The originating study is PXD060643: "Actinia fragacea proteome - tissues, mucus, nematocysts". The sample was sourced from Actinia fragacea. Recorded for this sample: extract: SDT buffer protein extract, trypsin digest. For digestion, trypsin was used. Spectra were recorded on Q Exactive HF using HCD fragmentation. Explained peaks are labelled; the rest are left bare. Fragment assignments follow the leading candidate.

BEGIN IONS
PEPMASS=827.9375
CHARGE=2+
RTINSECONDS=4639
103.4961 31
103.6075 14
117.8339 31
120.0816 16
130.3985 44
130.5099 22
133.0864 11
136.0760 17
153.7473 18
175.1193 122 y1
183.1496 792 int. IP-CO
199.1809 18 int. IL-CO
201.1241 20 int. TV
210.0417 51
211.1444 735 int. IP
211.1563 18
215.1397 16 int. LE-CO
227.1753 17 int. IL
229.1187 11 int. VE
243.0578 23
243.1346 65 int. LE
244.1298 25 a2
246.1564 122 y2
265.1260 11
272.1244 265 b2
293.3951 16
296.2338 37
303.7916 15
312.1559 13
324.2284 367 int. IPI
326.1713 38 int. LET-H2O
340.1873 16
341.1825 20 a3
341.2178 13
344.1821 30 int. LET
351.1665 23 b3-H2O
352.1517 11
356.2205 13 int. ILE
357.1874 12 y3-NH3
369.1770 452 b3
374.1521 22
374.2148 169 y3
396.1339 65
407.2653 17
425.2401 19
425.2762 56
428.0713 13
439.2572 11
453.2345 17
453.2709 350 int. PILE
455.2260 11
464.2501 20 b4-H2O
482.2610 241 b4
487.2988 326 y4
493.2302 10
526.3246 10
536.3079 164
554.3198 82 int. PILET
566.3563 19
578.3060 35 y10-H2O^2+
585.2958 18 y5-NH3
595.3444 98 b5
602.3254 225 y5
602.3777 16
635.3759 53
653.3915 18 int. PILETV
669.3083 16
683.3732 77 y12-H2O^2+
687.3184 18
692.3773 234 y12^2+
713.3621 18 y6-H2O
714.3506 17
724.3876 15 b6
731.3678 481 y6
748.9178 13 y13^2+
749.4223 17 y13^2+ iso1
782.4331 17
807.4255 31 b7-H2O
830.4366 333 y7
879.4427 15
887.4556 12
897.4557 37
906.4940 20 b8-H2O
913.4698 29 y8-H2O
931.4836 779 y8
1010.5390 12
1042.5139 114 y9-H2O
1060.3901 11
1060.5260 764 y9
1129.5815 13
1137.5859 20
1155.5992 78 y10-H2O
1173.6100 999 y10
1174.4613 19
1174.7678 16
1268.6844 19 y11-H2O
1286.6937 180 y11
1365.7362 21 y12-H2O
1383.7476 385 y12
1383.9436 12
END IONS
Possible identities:
1) [Carbamyl]-DIPILETVEDIQAR, strong
Modified residues: carbamylation on the N-terminus; Elemental formula: C71H119N19O26; Matched intensity: 89%; Backbone bonds with an ion: 13 of 13; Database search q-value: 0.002; From protein: Spectrin alpha chain, non-erythrocytic 1-like (LOC116308157, A0A6P8J9G7); Location: 8-21; Precursor neutral mass: 1653.860 Da; Order not fixed by the main ion series: none